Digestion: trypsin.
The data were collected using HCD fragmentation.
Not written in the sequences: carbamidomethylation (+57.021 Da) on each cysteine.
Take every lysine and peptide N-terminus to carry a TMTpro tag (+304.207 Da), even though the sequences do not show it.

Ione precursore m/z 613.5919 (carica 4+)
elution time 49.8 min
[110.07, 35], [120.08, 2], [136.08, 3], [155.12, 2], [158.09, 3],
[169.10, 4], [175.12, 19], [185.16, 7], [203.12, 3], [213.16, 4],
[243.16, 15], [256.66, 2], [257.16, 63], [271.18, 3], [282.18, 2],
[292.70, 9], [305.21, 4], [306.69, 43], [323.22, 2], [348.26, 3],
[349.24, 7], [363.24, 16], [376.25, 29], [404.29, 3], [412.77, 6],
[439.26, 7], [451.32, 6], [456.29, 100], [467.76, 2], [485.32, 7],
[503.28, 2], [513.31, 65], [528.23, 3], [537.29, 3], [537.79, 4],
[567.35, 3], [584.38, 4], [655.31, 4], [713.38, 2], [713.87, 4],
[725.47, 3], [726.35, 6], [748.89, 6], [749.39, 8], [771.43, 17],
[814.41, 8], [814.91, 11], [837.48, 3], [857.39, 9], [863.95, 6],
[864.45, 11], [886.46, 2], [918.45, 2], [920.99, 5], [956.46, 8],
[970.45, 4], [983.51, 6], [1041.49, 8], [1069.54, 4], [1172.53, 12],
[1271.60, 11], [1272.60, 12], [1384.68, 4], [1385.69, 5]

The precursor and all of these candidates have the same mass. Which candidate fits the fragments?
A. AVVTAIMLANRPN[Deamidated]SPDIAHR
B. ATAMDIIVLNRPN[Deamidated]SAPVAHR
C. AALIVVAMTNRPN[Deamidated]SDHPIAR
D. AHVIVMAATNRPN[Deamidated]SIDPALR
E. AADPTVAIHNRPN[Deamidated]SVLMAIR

D fits best. How many b and y ions does each candidate match? 2 for A, 2 for B, 3 for C, 16 for D and 2 for E.

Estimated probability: 0.98
Matched peaks: 110.07: H immonium, 158.09: y1-NH3, 169.10: int PA, 175.12: y1, 185.16: int VI-CO, 213.16: int VI, 257.16: b2²⁺, 271.18: y2-NH3, 282.18: int PAL, 305.21: tag ion, 306.69: b3²⁺, 348.26: a1, 363.24: b4²⁺, 376.25: b1, 412.77: b5²⁺, 439.26: y4-NH3, 456.29: y4, 485.32: a2, 513.31: b2, 528.23: int PN[Deamidated]SID, 584.38: a3, 713.38: y13²⁺, 713.87: y13²⁺ 13C, 725.47: b4, 748.89: y14²⁺, 749.39: y14²⁺ 13C, 771.43: y7, 814.41: y15²⁺, 814.91: y15²⁺ 13C, 863.95: y16²⁺, 864.45: y16²⁺ 13C, 886.46: y8, 983.51: y9